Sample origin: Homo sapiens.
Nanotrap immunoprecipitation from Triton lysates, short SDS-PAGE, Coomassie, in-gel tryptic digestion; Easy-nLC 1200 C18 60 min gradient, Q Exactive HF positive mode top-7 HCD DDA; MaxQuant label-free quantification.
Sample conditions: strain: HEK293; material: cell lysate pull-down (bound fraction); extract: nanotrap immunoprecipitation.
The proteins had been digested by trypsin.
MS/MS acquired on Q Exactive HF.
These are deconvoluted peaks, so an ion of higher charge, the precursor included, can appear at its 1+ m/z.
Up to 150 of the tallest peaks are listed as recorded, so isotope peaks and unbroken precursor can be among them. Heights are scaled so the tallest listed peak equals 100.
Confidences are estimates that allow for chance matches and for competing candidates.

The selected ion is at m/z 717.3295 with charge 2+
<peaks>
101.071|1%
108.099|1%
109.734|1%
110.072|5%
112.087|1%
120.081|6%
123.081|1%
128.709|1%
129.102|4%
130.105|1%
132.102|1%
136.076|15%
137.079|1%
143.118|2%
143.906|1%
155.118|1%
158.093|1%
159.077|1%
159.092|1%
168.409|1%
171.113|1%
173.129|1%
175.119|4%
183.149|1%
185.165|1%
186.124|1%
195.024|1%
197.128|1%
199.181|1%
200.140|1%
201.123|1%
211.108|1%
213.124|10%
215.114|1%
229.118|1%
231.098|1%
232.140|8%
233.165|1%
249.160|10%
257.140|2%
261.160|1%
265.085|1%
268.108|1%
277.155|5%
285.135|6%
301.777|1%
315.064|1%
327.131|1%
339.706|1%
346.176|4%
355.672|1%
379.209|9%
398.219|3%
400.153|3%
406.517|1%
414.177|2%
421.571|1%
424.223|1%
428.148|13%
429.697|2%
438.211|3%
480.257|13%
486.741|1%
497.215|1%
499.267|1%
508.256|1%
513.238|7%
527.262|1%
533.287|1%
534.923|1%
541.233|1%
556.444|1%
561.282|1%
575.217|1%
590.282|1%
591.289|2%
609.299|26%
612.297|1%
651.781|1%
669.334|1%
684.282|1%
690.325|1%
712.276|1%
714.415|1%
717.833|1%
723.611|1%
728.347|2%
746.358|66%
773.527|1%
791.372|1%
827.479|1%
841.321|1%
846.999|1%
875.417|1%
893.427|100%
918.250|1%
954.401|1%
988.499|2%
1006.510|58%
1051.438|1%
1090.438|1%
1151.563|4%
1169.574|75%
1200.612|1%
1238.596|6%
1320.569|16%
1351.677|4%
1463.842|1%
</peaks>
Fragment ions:
mz,ion
175.119,y1 +R
232.140,y2 +G
379.209,y3 +F
480.257,y4 +T
609.299,y5 +E
746.358,y6 +H
893.427,y7 +F
1006.510,y8 +I
1169.574,y9 +Y
1320.569,y10 +C(triox)
265.085,b2 +IC(triox)
428.148,b3 +Y
541.233,b4 +I
954.401,b7 +FHE
158.093,y1-NH3
215.114,y2-NH3
591.289,y5-H2O
728.347,y6-H2O
875.417,y7-H2O
438.211,y7-H2O^2
988.499,y8-H2O
1151.563,y9-H2O
651.781,y10-H2O^2
400.153,a3
513.238,a4
231.098,internal ET
233.165,internal IF-CO
249.160,internal YI-CO
257.140,internal FH-CO
261.160,internal IF
277.155,internal YI
285.135,internal FH
315.064,internal C(triox)Y
398.219,internal IFH
414.177,internal FHE
424.223,internal YIF
527.262,internal IFHE
561.282,internal YIFH
575.217,internal C(triox)YIF
110.072,imm H
112.087,imm R-NH3
120.081,imm F
136.076,imm Y
137.079,imm Y iso1
Rank 1: IC(triox)YIFHETFGR
Confidence: very likely, 90%
Modifications: trioxidation on C2 | Calculated mass: 1432.6445 Da | Intensity explained: 89% | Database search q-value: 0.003 | Protein: Dynamin-1-like protein (DNM1L, O00429) | Position in protein: 366-376 | Organism: Homo sapiens | Residues the ladder does not order: none